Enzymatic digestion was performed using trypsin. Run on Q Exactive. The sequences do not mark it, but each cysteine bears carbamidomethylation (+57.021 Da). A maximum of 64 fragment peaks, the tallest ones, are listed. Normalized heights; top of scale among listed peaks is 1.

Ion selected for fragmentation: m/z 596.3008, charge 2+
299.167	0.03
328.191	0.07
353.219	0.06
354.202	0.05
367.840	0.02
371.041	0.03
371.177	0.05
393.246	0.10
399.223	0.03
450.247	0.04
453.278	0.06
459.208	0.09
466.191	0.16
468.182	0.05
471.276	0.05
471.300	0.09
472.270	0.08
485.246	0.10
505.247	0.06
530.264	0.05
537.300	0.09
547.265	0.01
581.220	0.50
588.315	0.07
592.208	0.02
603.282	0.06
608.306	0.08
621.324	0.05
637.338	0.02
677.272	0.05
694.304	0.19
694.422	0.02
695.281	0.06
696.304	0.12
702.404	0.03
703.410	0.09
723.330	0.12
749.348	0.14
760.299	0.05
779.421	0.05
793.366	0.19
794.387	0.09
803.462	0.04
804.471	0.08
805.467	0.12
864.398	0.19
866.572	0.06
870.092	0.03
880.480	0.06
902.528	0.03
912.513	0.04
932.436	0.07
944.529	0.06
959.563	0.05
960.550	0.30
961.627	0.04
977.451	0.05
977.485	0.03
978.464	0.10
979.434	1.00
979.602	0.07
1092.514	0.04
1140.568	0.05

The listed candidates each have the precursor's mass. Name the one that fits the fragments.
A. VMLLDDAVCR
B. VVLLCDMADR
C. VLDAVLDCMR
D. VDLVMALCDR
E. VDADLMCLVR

C, VLDAVLDCMR. Matched b and y ions by option: 2 for A, 1 for B, 9 for C, 4 for D and 2 for E.

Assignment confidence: confident, 99%
Fragment ions:
466.191,y3 +CMR
581.220,y4 +D
694.304,y5 +L
793.366,y6 +V
864.398,y7 +A
979.434,y8 +D
1092.514,y9 +L
328.191,b3 +VLD
399.223,b4 +A
677.272,y5-NH3